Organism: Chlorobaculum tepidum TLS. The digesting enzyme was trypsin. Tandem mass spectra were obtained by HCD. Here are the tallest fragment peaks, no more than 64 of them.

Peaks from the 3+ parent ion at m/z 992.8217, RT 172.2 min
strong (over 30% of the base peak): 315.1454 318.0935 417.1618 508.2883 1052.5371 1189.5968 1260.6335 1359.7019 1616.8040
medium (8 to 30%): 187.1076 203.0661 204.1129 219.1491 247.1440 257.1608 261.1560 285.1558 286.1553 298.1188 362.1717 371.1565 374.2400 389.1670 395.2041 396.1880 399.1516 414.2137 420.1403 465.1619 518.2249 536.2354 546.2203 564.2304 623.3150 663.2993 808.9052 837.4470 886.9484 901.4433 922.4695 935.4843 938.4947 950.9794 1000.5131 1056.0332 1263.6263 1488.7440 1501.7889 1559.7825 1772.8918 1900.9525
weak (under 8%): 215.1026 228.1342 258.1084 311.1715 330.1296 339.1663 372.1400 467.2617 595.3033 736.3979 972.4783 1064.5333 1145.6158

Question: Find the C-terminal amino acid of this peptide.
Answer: That is arginine (R).

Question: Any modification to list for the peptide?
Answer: Nope.

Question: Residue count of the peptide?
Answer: Peptide length = 28 residues.

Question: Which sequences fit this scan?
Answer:
1. SDDVFVWQVGAGVGAEVAHNTTLDLGYR - very high, 99%

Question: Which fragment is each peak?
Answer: 187.1076 internal-DV-CO, 203.0661 b(2), 215.1026 internal-DV, 219.1491 internal-VF-CO, 228.1342 internal-QV, 247.1440 internal-VF, 258.1084 internal-GAE, 285.1558 internal-QVG, 286.1553 internal-VW, 315.1454 internal-WQ, 318.0935 b(3), 330.1296 internal-DDV, 362.1717 internal-DVF, 389.1670 a(4), 395.2041 y(3), 399.1516 b(4)-H2O, 414.2137 internal-VWQ, 417.1618 b(4), 508.2883 y(4), 536.2354 a(5), 546.2203 b(5)-H2O, 564.2304 b(5), 595.3033 y(10)++, 623.3150 y(5), 663.2993 b(6), 736.3979 y(6), 808.9052 y(15)++, 837.4470 y(7), 886.9484 y(17)++, 922.4695 y(18)++, 938.4947 y(8), 950.9794 y(19)++, 1000.5131 y(20)++, 1052.5371 y(9), 1056.0332 y(21)-NH3++, 1064.5333 y(21)++, 1189.5968 y(10), 1260.6335 y(11), 1359.7019 y(12), 1488.7440 y(13), 1559.7825 y(14), 1616.8040 y(15), 1772.8918 y(17), 1900.9525 y(19)
Another precursor seems to contribute: TTLTLAGPKDFLAGDIVAQEGEFEVLNK, charge 3, m/z 992.86; its peaks: 261.1560 y(2), 374.2400 y(3), 935.4843 y(8), 1145.6158 b(11), 1263.6263 y(11), 1501.7889 b(15)